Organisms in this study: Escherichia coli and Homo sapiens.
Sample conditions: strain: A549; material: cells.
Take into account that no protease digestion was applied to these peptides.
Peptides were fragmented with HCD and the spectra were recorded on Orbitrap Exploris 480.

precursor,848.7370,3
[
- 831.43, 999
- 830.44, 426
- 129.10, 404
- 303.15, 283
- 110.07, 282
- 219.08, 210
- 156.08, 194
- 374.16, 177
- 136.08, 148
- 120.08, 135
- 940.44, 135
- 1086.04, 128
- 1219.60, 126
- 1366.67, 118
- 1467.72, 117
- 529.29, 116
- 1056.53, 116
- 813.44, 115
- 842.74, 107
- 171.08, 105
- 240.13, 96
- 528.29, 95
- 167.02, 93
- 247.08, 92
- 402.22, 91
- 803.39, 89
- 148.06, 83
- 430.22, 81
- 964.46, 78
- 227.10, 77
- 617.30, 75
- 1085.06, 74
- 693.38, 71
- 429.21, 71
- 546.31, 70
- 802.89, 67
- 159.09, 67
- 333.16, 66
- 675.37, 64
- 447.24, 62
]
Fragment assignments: 148.06: y1 +E, 374.16: y3 +PE, 813.44: y7, 1056.53: y9 +NE, 1219.60: y10 +Y, 1366.67: y11 +F, 1467.72: y12 +T, 802.89: y13++ +H, 964.46: y15++ +WH, 1085.06: y17++ +KI, 247.08: b2 +DM, 617.30: b5 +EKI, 940.44: b7 +WH, 1086.04: b17++, 219.08: a2, 842.74: p-H2O+++, 227.10: int PE, 110.07: Imm-H, 120.08: Imm-F, 136.08: Imm-Y, 159.09: Imm-W, 803.39: y13++ 13C
Likeliest peptide: DMEKIWHHTFYNELRVAPEE
Confidence in the match: near certain
Elemental formula: C115H166N30O34S
Monoisotopic mass: 2543.1903 Da
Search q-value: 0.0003
Measured neutral mass: 2543.189 Da
Stretches of unproven order: D1-M2, K4-I5, W6-H7, N12-E13, L14-A17, P18-E19